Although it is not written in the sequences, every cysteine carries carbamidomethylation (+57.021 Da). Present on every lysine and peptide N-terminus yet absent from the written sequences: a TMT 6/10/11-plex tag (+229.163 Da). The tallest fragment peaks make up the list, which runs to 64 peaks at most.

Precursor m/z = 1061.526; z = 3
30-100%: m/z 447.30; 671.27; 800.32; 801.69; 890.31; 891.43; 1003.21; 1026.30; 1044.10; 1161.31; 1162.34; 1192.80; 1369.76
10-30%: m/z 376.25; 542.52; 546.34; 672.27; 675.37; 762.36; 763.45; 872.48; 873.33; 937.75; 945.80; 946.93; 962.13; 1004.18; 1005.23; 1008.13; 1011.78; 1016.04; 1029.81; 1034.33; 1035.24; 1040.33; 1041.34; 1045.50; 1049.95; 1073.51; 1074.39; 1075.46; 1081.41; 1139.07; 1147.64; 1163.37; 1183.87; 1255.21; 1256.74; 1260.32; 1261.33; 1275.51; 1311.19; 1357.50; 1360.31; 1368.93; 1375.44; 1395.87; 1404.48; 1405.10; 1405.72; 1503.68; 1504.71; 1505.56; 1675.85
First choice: QLAEEPM(ox)DTDQGNSM(ox)LSAIQSEVAK
Certainty: 99%
Formula: C126[13C]8H222N32[15N]2O50S2; Share of listed intensity explained: 50%; Taxon: Homo sapiens; Observed mass: 3181.556 Da; Order not shown by the fragments: Q1-E4, P6-M7, D8-T9, G12-L16
Annotation: 800.32: b5 | 890.31: y6 | 1044.10: b7 | 447.30: y2 | 671.27: b4 | 891.43: y6 isotope | 1003.21: y7 | 1161.31: y9 | 1026.30: b7-H2O | 762.36: y5 | 1260.32: b9 | 376.25: y1 | 872.48: b14-H2O^2 or y6-H2O | 1004.18: y7 isotope | 1074.39: y8 | 962.13: y16^2 | 675.37: y4 | 672.27: b4 isotope | 546.34: y3 | 1261.33: b9 isotope | 1075.46: y8 isotope | 1256.74: y21^2 or y10-H2O | 1081.41: b18-H2O^2 | 1503.68: b11 | 1368.93: b23^2 | 1357.50: b10-H2O | 1375.44: b10 | 945.80: b15-H2O^2

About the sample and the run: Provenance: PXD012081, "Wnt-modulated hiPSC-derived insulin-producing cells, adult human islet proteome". The sample was sourced from Homo sapiens. Conditions of this sample: run type: fraction series; material: hiPSC-derived pancreatic endocrine cells and adult pancreatic islets (mixed in TMT pool); extract: basic pH reversed-phase peptide fraction. Peptides were generated by digestion with trypsin. Instrument used: Orbitrap Fusion. Fragmentation used: CID. Low-resolution MS/MS; allow 0.5 m/z on fragment masses.